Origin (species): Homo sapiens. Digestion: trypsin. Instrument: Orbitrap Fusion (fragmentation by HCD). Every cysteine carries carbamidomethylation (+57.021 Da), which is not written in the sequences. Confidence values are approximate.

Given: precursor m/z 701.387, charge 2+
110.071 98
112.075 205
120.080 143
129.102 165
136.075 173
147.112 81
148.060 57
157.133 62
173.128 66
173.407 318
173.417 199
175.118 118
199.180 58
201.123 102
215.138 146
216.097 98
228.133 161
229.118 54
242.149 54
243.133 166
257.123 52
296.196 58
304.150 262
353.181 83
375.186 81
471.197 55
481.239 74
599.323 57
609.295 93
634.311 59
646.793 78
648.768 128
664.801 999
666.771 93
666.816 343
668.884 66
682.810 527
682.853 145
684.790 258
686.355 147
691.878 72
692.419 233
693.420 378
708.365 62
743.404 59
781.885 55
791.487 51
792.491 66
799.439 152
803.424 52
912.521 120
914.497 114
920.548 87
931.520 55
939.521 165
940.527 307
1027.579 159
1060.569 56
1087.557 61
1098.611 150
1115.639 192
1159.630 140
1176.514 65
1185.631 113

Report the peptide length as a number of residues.
Residue count: 12.

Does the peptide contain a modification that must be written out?
Yes. Modification list: formylation on K11.

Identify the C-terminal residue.
Glutamate, i.e. E.

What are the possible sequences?
1) IEVEKPFAIAK(+27.99)E (confidence 0.90)

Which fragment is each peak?
304.150 is y2, 243.133 is b2, 1027.579 is b9, 1098.611 is b10, 215.138 is a2, 120.080 is F immonium, 1159.630 is y10, 914.497 is b8, 375.186 is y3, 148.060 is y1, 1060.569 is y9, 931.520 is y8, 803.424 is y7

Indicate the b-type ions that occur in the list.
b2, b8, b9 and b10.

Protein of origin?
Peptidyl-prolyl cis-trans isomerase B (PPIB, P23284), residues 205 to 216.

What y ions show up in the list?
y1, y2, y3, y7, y8, y9 and y10.

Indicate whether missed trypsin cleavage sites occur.
Count: 0.